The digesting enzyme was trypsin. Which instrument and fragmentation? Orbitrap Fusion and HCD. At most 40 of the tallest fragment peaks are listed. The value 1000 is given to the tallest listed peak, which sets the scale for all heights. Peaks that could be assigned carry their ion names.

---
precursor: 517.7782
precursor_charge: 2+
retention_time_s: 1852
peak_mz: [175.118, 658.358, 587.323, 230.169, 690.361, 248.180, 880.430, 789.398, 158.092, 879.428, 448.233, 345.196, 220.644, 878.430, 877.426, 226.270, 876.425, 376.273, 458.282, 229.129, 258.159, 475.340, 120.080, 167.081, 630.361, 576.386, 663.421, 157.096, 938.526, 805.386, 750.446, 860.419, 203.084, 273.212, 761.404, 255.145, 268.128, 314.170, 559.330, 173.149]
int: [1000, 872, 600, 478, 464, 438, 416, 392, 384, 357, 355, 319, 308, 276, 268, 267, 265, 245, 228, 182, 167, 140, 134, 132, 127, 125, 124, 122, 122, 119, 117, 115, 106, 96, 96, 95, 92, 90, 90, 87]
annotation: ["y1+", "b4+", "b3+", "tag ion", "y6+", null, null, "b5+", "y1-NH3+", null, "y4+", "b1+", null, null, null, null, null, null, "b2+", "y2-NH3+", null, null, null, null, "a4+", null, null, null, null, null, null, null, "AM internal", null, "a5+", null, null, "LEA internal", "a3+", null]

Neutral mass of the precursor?
The expression (m/z − 1.00728) × 2 evaluates to 1033.542 Da.

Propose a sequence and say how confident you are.
[TMT6plex]-DLEAMAR (confident, 99%)

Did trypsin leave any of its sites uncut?
Missed sites: 0.

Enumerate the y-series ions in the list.
y1, y4 and y6.